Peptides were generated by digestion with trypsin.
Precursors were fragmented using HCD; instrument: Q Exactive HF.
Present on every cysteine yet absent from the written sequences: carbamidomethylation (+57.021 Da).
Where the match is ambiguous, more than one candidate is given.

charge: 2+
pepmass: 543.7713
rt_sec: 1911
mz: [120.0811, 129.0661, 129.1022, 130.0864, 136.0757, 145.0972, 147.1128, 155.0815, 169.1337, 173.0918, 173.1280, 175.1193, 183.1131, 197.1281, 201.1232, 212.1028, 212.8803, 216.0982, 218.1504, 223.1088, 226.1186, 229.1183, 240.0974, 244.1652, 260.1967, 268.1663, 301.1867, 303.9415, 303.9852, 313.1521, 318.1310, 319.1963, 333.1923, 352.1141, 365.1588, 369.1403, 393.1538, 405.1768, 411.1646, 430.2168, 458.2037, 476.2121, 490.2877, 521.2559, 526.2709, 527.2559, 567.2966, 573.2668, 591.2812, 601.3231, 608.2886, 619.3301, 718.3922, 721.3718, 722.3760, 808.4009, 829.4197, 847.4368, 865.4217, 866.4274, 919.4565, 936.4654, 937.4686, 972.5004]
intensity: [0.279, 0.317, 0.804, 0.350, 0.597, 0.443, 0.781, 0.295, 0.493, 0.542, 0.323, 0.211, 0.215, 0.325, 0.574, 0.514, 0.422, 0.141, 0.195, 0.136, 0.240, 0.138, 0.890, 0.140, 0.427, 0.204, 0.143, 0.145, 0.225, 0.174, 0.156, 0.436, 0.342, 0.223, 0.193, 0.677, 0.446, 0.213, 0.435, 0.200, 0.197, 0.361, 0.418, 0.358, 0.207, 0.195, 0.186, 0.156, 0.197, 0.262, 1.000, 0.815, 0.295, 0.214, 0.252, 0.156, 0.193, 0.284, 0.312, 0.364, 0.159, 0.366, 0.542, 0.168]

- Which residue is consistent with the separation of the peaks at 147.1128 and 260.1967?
  The separation is 113.0839, consistent with leucine or isoleucine (L/I) at residue mass 113.0841.

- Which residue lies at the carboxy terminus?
  K = lysine.

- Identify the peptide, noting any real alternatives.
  {"[-17.0265]-QQEVETELK": 0.99}

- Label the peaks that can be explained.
  129.1022 -> y1-18; 130.0864 -> y1-17; 147.1128 -> y1; 212.1028 -> a2; 240.0974 -> b2; 260.1967 -> y2; 352.1141 -> b3-17; 369.1403 -> b3; 490.2877 -> y4; 601.3231 -> y5-18; 619.3301 -> y5; 718.3922 -> y6; 847.4368 -> y7

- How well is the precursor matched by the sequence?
  Error in ppm: +3.7 (calculated m/z 543.7693).

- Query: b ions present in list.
  b2 and b3.

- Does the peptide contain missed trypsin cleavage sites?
  No missed sites.

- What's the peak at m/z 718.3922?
  The peak at m/z 718.3922 is assigned to y6, which represents the last 6 residues (VETELK), charge 1+.